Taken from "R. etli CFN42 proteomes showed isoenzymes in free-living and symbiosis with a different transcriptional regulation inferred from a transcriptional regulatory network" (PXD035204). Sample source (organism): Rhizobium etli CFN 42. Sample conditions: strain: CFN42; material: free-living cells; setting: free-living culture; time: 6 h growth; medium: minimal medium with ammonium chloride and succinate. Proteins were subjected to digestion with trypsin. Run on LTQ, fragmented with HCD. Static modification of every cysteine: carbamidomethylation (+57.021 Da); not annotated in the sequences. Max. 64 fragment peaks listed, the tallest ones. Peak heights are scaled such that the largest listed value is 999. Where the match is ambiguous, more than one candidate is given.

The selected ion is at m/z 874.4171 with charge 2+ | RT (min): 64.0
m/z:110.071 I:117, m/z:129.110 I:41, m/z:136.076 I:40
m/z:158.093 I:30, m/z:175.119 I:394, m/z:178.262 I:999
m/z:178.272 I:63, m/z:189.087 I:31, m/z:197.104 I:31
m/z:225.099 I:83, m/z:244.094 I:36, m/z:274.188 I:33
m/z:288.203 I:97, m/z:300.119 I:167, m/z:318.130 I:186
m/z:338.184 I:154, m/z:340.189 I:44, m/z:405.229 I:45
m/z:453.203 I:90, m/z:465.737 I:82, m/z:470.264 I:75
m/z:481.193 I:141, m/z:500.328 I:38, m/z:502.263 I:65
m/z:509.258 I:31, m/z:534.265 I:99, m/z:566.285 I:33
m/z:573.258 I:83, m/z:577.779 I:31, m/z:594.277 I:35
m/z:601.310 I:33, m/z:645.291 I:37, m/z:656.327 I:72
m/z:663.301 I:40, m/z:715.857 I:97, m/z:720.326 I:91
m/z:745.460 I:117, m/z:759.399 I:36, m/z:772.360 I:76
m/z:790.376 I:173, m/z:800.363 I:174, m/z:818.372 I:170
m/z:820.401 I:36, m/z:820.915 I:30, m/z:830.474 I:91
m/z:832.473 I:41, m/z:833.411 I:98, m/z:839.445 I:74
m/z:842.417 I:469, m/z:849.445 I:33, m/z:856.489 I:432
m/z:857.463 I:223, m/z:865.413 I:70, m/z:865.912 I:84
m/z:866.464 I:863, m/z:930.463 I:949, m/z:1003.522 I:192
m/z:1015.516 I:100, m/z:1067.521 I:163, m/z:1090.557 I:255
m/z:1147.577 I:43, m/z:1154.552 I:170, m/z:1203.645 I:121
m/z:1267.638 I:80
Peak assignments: [(175.119, "y1 +R"), (573.258, "y4 +HM(ox)N"), (720.326, "y5 +F"), (833.411, "y6 +I"), (930.463, "y7 +P"), (465.737, "y7²⁺"), (1067.521, "y8 +H"), (534.265, "y8²⁺"), (1154.552, "y9 +S"), (577.779, "y9²⁺"), (1267.638, "y10 +L"), (715.857, "y11²⁺ +Y"), (189.087, "b2 +TS"), (318.130, "b3 +E"), (481.193, "b4 +Y"), (594.277, "b5 +L"), (818.372, "b7 +SH"), (158.093, "y1-NH3"), (509.258, "y4-CH4SO"), (656.327, "y5-CH4SO"), (866.464, "y7-CH4SO"), (1003.522, "y8-CH4SO"), (502.263, "y8-CH4SO²⁺"), (1090.557, "y9-CH4SO"), (1203.645, "y10-CH4SO"), (300.119, "b3-H2O"), (663.301, "b6-H2O"), (800.363, "b7-H2O"), (566.285, "a5"), (790.376, "a7"), (842.417, "parent-CH4SO²⁺"), (865.413, "parent-H2O²⁺"), (865.912, "parent-NH3²⁺"), (338.184, "internal LSH"), (110.071, "H immonium"), (136.076, "Y immonium")]
ID: TSEYLSHPIFHM(ox)NR
How sure: 0.99
Chemical formula: C77H114N22O23S | Theoretical neutral mass: 1746.8148 Da | Protein match: Glycine dehydrogenase (decarboxylating) (gcvP, Q2K813) | Location: 466-479 | Neutral mass: 1746.820 Da | Order not shown by the fragments: T1-S2, H11-N13